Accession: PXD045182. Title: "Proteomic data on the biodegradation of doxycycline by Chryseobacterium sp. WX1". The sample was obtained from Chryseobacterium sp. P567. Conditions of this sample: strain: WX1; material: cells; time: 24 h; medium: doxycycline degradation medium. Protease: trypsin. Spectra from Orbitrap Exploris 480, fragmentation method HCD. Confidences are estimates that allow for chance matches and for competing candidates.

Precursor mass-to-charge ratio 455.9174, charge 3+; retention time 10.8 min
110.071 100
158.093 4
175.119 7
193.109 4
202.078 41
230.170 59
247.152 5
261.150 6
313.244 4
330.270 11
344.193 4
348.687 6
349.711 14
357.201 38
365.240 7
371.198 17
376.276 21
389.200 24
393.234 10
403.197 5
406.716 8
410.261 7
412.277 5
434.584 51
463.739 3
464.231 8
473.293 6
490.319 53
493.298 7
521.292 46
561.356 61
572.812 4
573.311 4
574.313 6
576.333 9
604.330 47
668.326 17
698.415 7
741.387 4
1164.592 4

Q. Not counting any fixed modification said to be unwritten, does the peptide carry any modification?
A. Modified: yes (a TMT 6/10/11-plex tag on the N-terminus, oxidation on M3 and a TMT 6/10/11-plex tag on K7).

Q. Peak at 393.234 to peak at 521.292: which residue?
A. Gap 128.058: glutamine (Q), residue mass 128.059.

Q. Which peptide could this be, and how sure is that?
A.
1) (tmt)-YQM(ox)HANK(tmt) 0.99

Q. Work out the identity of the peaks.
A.
imm H: 110.071
cleaved tag: 230.170
y4 2+: 349.711
a1: 365.240
y1: 376.276
b1: 393.234
b4 2+: 403.197
prec-CH4SO 3+: 434.584
y2-NH3: 473.293
y2: 490.319
a2: 493.298
b2: 521.292
y3: 561.356
b3-CH4SO: 604.330
b3: 668.326
y4: 698.415
b4-CH4SO: 741.387

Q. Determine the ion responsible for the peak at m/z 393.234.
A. At m/z 393.234 the ion is b1, which denotes the first residue (Y), charge 1+.